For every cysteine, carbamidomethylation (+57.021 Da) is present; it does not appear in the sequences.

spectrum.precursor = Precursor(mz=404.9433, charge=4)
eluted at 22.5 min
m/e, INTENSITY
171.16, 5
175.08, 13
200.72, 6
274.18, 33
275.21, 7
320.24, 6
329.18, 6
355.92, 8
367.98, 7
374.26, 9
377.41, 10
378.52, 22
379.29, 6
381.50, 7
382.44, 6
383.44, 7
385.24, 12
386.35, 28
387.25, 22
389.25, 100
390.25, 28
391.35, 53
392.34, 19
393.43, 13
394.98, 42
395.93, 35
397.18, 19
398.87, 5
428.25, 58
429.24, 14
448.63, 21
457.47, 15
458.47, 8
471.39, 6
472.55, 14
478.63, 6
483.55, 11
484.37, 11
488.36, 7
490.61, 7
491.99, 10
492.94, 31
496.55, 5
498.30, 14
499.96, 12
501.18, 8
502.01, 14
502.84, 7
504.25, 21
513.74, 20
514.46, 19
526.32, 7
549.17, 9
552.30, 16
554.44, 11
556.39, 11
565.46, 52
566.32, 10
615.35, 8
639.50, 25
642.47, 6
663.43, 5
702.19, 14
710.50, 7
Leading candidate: LAKDEKVEYVDVR and an iron(III) ion in place of three protons (+52.911 Da), position not fixed by the fragments, very likely
Source protein: Glutamine synthetase (glnA1, P9WN39) | Position in protein: 12-24 | Taxon: Mycobacterium tuberculosis
Identified fragments: 175.08 (y1), 274.18 (y2), 389.25 (y3), 390.25 (y3 iso1), 428.25 (b4), 429.24 (b4 iso1), 488.36 (y4), 504.25 (y8^2), 556.39 (b9-H2O^2), 565.46 (b9^2)

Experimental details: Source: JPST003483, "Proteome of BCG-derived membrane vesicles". Origin (species): Mycobacterium tuberculosis variant bovis BCG. Vesicle proteins (10 µg) separated by 12% SDS-PAGE, Coomassie stained, 4 gel pieces per lane excised, reduced, alkylated, trypsin in-gel digested; nanoLC-MS/MS on Orbitrap Velos Pro with Advance UHPLC. Experimental condition: strain: BCG; material: membrane vesicles; extract: SDS-PAGE in-gel tryptic digest. Proteolysis: trypsin. What were the spectra measured on? LTQ Orbitrap Velos Pro. The fragment scans are low resolution (about ±0.5 m/z).